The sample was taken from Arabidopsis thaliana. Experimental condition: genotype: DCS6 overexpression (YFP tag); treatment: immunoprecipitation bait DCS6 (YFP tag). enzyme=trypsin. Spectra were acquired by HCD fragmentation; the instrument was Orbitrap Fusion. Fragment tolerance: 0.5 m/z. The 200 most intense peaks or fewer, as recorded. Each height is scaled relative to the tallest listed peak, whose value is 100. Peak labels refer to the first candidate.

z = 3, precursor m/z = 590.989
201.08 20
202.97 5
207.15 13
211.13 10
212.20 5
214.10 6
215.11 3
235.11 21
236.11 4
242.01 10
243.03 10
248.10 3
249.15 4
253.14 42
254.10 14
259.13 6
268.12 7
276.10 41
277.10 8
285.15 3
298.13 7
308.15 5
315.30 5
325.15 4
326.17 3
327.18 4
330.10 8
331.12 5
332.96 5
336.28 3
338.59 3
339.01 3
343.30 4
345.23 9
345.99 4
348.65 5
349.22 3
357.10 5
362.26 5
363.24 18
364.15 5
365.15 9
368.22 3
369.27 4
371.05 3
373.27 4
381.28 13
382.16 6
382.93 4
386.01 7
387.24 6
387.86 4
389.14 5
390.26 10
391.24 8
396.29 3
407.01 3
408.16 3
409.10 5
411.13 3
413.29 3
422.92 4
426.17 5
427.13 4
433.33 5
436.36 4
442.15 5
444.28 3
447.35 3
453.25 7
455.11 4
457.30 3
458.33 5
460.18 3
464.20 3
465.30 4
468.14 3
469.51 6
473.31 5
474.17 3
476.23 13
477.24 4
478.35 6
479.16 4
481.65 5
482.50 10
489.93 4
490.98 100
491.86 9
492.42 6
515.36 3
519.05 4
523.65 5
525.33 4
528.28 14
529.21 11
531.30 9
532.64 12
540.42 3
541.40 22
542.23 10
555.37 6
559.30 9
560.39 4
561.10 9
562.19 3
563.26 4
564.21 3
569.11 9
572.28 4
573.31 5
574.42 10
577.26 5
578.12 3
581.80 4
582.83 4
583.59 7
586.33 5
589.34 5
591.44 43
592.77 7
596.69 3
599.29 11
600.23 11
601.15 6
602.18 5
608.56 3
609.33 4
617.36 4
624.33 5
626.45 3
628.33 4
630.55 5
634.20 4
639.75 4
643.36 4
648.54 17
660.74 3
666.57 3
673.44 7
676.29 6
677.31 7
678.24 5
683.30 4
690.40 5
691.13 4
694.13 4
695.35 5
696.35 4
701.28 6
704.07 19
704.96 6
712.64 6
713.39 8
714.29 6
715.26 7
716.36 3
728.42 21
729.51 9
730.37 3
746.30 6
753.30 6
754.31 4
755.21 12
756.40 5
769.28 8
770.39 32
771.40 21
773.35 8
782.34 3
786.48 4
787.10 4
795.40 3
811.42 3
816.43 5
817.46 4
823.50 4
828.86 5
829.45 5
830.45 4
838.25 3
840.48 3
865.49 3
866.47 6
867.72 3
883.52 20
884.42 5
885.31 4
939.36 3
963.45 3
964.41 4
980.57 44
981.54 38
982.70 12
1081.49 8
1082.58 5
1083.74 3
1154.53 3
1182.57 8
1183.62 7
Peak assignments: 253.14: y2 | 381.28: y3 | 528.28: y4 | 599.29: y5 | 713.39: y6 | 770.39: y7 | 883.52: y8 | 980.57: y9 | 490.98: y9 2+ | 1081.49: y10 | 541.40: y10 2+ | 1182.57: y11 | 648.54: y12 2+ | 201.08: b2 | 476.23: b4 | 690.40: b6 | 235.11: y2-H2O | 363.24: y3-H2O | 773.35: b7-H2O | 364.15: y3-H2O isotope | 477.24: b4 isotope | 884.42: y8 isotope | 1082.58: y10 isotope | 1183.62: y11 isotope
Best candidate: LSFQLTTPLGNAFKPH [firm, 99%]
PTMs: none
Molecular formula: C83H127N21O22
Share of listed intensity explained: 30%
Backbone bonds with an ion: 12 of 15
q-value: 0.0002
Neutral mass: 1769.945 Da
Cleavage: one end was not made by the enzyme
Order not shown by the fragments: L1-S2, F3-Q4, P15-H16